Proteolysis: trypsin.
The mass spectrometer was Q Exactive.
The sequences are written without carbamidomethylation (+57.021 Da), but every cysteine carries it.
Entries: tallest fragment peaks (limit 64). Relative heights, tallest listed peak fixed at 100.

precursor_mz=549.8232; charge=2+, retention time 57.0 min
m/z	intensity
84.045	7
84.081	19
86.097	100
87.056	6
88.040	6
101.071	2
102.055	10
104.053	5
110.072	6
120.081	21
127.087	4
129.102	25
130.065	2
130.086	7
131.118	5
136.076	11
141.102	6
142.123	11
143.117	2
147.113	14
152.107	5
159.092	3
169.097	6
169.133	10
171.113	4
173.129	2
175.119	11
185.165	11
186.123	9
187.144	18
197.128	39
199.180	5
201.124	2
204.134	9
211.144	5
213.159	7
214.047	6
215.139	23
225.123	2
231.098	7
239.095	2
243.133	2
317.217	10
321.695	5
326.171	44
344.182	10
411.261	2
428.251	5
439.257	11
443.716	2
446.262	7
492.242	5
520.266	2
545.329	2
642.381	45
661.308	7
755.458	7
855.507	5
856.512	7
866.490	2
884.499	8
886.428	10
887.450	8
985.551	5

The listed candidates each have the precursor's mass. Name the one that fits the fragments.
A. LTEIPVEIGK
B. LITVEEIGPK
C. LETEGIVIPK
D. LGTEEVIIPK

A

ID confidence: 99%
Ion assignments:
84.05 E-H2O immonium
84.08 K-NH3 immonium
86.10 L/I immonium
102.06 E immonium
129.10 y(1)-H2O
130.09 y(1)-NH3
143.12 internal IG-CO
147.11 y(1)
171.11 internal IG
186.12 y(2)-H2O
187.14 a(2)
197.13 b(2)-H2O
204.13 y(2)
211.14 internal IP
215.14 b(2)
225.12 internal EI-H2O
231.10 internal TE
243.13 internal EI
317.22 y(3)
321.70 y(6)++
326.17 b(3)-H2O
344.18 b(3)
428.25 y(4)-H2O
439.26 b(4)-H2O
446.26 y(4)
545.33 y(5)
642.38 y(6)
755.46 y(7)
866.49 y(8)-H2O
884.50 y(8)
985.55 y(9)